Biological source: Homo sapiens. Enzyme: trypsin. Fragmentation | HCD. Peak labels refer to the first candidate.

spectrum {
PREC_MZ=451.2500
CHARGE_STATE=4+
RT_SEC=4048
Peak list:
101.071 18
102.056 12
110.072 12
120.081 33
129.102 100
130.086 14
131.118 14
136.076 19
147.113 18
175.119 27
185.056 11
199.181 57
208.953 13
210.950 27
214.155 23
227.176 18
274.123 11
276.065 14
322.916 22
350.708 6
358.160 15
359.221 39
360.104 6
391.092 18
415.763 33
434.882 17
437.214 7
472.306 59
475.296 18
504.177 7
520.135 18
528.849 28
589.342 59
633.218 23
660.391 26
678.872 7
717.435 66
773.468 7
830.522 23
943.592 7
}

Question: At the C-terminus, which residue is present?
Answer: R, arginine.

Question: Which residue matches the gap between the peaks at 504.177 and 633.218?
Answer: The step is 129.041; glutamate (E) has residue mass 129.043 and matches it.

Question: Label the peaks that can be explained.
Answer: 717.44 -> y6; 472.31 -> y8^2+; 589.34 -> y5; 199.18 -> int. LI-CO; 359.22 -> y6^2+; 415.76 -> y7^2+; 528.85 -> y9^2+; 175.12 -> y1; 633.22 -> b5; 830.52 -> y7; 227.18 -> int. LI; 520.14 -> int. C[Carbamidomethyl]DDE; 391.09 -> int. C[Carbamidomethyl]DD; 475.30 -> y4; 358.16 -> int. DEL; 276.07 -> int. C[Carbamidomethyl]D; 102.06 -> imm(E); 274.12 -> b2; 504.18 -> b4; 360.10 -> int. DDE; 350.71 -> y6-NH3^2+

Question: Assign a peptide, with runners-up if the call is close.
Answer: IC[Carbamidomethyl]DDELILIKNTKAR [confident]